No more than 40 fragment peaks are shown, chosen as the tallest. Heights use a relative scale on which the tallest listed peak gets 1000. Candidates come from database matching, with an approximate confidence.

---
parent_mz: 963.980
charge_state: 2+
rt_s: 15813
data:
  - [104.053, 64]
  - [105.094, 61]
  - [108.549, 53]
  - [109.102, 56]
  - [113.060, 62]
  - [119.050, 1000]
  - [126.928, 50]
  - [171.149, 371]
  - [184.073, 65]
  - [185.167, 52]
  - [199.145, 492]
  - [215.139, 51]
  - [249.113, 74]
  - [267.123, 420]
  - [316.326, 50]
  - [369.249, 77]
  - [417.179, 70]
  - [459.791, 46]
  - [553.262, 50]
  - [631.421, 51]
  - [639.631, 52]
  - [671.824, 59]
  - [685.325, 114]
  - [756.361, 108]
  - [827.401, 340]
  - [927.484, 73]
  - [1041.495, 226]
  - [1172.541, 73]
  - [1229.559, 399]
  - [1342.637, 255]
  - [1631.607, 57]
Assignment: (ac)-TDKVVIGMDVAASEFFR - fairly high, 90%
Formula: C86H135N21O27S; Matched intensity: 36%; Protein match: Alpha-enolase (ENO1, P06733); Residues whose order the peaks leave open: T1-V5, D9-V10, S13-R17
Fragment ions:
y5: 685.325
y6: 756.361
y7: 827.401
y9: 1041.495
y10: 1172.541
y11: 1229.559
y12: 1342.637
y12^2+: 671.824
internal-VVIG: 369.249
internal-IGMD: 417.179
imm. M: 104.053

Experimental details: Sampled organism(s): Homo sapiens. Experimental condition: material: cells; extract: HLA class I bound peptides (immunoprecipitation); fraction: SCX fraction 2. Frag. method: HCD.